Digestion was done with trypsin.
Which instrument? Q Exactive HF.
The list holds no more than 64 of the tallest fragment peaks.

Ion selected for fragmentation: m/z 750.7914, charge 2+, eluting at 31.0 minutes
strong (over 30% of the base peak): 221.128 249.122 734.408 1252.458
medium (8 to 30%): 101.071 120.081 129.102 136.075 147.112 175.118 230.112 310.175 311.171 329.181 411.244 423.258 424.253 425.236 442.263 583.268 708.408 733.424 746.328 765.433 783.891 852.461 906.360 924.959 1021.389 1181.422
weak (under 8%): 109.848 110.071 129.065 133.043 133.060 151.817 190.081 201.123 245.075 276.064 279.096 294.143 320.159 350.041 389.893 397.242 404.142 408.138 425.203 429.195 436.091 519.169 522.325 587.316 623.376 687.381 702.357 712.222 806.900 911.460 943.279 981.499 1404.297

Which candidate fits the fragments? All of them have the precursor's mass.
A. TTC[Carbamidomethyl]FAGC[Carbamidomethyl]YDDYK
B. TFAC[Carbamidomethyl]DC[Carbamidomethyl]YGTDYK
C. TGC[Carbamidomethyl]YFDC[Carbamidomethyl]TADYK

TFAC[Carbamidomethyl]DC[Carbamidomethyl]YGTDYK, choice B. In terms of matched b and y ions, the counts are 3 for A, 11 for B and 3 for C.

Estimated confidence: secure, 99%
Assigned peaks: {"a2": 221.128, "b2": 249.122, "y10": 1252.458, "y2": 310.175, "imm Y": 136.075, "y9": 1181.422, "y8": 1021.389, "imm F": 120.081, "y5": 583.268, "y7": 906.360, "y6": 746.328, "y1-H2O": 129.102, "y1": 147.112, "y3": 425.203, "int. DY": 279.096, "imm C(cam)": 133.043, "b3": 320.159, "int. C[Carbamidomethyl]DC[Carbamidomethyl]": 436.091, "int. C[Carbamidomethyl]D": 276.064}